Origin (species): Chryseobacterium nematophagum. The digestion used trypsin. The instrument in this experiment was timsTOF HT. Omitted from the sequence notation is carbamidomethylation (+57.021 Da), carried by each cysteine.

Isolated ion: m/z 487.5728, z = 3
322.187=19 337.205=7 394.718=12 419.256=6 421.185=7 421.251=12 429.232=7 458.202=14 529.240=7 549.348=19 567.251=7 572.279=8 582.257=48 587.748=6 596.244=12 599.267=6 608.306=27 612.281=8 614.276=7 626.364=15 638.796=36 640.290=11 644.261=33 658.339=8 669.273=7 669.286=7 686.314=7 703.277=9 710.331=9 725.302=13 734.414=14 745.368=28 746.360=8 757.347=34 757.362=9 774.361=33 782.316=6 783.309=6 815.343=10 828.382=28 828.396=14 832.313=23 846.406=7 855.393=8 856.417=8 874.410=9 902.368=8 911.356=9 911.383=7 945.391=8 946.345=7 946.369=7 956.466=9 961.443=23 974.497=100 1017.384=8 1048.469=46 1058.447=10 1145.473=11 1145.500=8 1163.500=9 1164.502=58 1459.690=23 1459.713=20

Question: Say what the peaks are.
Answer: 608.306 is y5, 745.368 is y6, 874.410 is y7, 961.443 is y8, 1048.469 is y9, 1163.500 is y10, 582.257 is y10++, 638.796 is y11++

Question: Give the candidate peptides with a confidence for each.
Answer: ALLDSSEHFENAK (99%)

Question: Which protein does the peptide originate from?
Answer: Dihydrolipoyl dehydrogenase (lpdA, A0A3M7TIV1), residues 52 to 64.

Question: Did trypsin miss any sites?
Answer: None were missed.